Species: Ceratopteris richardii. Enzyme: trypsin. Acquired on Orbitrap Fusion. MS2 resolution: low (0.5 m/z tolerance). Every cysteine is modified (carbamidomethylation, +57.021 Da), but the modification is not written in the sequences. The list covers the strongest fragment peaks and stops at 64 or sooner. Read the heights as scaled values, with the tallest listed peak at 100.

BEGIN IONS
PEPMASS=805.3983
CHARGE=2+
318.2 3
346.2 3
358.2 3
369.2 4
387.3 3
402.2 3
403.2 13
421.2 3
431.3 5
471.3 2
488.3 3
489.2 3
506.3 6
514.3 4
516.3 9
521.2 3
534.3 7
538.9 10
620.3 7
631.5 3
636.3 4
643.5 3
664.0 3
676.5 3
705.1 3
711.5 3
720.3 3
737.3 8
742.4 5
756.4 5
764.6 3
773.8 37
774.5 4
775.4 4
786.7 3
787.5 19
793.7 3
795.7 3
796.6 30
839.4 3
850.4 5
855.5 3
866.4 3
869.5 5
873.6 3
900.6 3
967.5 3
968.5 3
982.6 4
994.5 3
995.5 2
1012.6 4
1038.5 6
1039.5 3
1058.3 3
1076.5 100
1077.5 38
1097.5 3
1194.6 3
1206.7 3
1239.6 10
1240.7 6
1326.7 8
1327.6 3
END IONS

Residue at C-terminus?
R (arginine).

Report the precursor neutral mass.
1608.782 Da = 2 × (m/z − 1.00728).

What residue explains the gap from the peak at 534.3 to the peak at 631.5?
Observed difference: 97.2. Matching residue: proline (P). Residue mass: 97.1.

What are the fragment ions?
521.2 y4
636.3 y5 +D
737.3 y6 +T
850.4 y7 +L
1076.5 y9 +PE
538.9 y9^2+
1239.6 y10 +Y
620.3 y10^2+
1326.7 y11 +S
534.3 b5
631.5 b6 +P
873.6 b8 +EL
516.3 b5-18
742.4 b7-18
855.5 b8-18
506.3 a5
796.6 prec-18^2+
1077.5 y9 M+1
1240.7 y10 M+1
1327.6 y11 M+1

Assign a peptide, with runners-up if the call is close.
#1 LGISYPELTDM[+15.9949]QAR, probability 0.99

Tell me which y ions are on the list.
y4, y5, y6, y7, y9, y10 and y11.

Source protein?
Pyruvate, phosphate dikinase (KP509_21G000900, A0A8T2S8S2), residues 756 to 769.

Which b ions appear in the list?
b5, b6 and b8.